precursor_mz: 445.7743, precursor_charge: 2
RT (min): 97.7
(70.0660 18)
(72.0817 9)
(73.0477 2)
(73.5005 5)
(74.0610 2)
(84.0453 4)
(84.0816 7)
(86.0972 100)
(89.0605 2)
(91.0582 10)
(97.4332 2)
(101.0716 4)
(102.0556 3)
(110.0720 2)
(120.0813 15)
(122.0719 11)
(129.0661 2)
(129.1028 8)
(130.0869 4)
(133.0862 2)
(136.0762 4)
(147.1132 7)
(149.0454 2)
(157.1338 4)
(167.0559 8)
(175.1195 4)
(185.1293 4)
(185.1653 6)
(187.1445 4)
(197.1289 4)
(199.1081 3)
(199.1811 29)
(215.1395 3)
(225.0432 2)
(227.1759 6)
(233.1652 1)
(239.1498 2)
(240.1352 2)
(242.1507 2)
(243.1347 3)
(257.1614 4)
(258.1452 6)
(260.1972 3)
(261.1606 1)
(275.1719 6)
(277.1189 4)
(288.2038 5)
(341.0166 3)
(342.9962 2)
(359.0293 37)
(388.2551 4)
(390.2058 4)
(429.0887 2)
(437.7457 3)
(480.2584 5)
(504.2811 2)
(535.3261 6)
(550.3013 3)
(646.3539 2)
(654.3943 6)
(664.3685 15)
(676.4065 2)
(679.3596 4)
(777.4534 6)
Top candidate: LLEFIQK 99%
Modified residues: none
Formula: C43H71N9O11
Monoisotopic mass: 889.5273 Da
Precursor error: +7.6 ppm
Bonds covered: 6 of 6
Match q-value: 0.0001
Observed mass: 889.534 Da
Ions assigned: 147.1132 is y1, 275.1719 is y2, 388.2551 is y3, 535.3261 is y4, 664.3685 is y5, 777.4534 is y6, 227.1759 is b2, 129.1028 is y1-H2O, 130.0869 is y1-NH3, 257.1614 is y2-H2O, 258.1452 is y2-NH3, 646.3539 is y5-H2O, 199.1811 is a2, 215.1395 is internal-LE-CO, 233.1652 is internal-FI-CO, 242.1507 is internal-IQ, 243.1347 is internal-LE, 261.1606 is internal-FI, 277.1189 is internal-EF, 390.2058 is internal-LEF, 84.0453 is imm E-H2O, 84.0816 is imm K-NH3, 86.0972 is imm L/I, 101.0716 is imm Q, 102.0556 is imm E, 120.0813 is imm F

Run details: The sample originates from Mus musculus. For digestion, trypsin was used. Spectra were recorded on Q Exactive Plus using HCD fragmentation.